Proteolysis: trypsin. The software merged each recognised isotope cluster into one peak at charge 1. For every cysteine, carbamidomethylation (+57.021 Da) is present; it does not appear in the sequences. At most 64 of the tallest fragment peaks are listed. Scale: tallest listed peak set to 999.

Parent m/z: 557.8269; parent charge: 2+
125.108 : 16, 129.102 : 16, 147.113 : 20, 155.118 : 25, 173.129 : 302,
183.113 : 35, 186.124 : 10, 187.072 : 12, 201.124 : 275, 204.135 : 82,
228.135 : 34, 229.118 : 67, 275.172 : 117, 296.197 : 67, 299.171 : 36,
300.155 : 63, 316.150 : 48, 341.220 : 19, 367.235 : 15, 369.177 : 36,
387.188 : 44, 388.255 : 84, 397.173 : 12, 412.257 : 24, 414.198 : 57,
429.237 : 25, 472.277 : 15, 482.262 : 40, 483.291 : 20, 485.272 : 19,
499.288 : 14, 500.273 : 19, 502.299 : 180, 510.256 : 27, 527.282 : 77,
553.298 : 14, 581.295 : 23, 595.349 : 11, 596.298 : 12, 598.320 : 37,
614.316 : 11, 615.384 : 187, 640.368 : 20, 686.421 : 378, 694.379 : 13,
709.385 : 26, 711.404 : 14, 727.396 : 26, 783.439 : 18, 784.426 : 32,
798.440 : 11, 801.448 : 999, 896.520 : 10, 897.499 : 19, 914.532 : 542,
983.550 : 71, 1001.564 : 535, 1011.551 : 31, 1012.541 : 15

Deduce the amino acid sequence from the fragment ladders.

Precursor neutral mass is 1113.639 Da (m/z 557.8269, charge state 2+).

y ions read from the C-terminal end; the starting point is water plus a proton (19.018):
y1 147.113: +128.095 = K
y2 204.135: +57.022 = G
y3 275.172: +71.037 = A
y4 388.255: +113.083 = L/I
y5 502.299: +114.044 = N
y6 615.384: +113.085 = L/I
y7 686.421: +71.037 = A
y8 801.448: +115.027 = D
y9 914.532: +113.084 = L/I
y10 1001.564: +87.032 = S
From the final y ion to the full peptide (MH+): 113.08 = L/I

Start at 1.007 (a proton) and follow the b series from the N-terminus:
b2 201.124: +200.117 = a gap that fits L/I + S, or T + V (order open)
b4 429.237: +228.113 = a gap that fits D + L/I, or E + V, or M + P (order open)
b5 500.273: +71.036 = A
b7 727.396: +227.123 = a gap that fits A + R, or L/I + N, or Q + V (order open)

The peptide assignment is LSIDALNLAGK, for which the calculated mass is 1113.639 Da. The masses do not tell L from I, so that choice is not read from the ladders.

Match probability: 0.99
Explained peaks:
* 129.102 = y1-H2O+
* 147.113 = y1+
* 173.129 = a2+
* 183.113 = b2-H2O+
* 186.124 = y2-H2O+
* 187.072 = int(DA)
* 201.124 = b2+
* 204.135 = y2+
* 228.135 = int(LN)
* 229.118 = int(ID)
* 275.172 = y3+
* 296.197 = b3-H2O+
* 299.171 = int(ALN)
* 300.155 = int(IDA)
* 316.150 = int(SID)
* 341.220 = int(LNL)
* 387.188 = int(SIDA)
* 388.255 = y4+
* 412.257 = int(ALNL)
* 414.198 = int(DALN)
* 429.237 = b4+
* 472.277 = a5+
* 482.262 = b5-H2O+
* 485.272 = y5-NH3+
* 500.273 = b5+
* 502.299 = y5+
* 595.349 = b6-H2O+
* 615.384 = y6+
* 686.421 = y7+
* 709.385 = b7-H2O+
* 727.396 = b7+
* 783.439 = y8-H2O+
* 784.426 = y8-NH3+
* 801.448 = y8+
* 896.520 = y9-H2O+
* 897.499 = y9-NH3+
* 914.532 = y9+
* 983.550 = y10-H2O+
* 1001.564 = y10+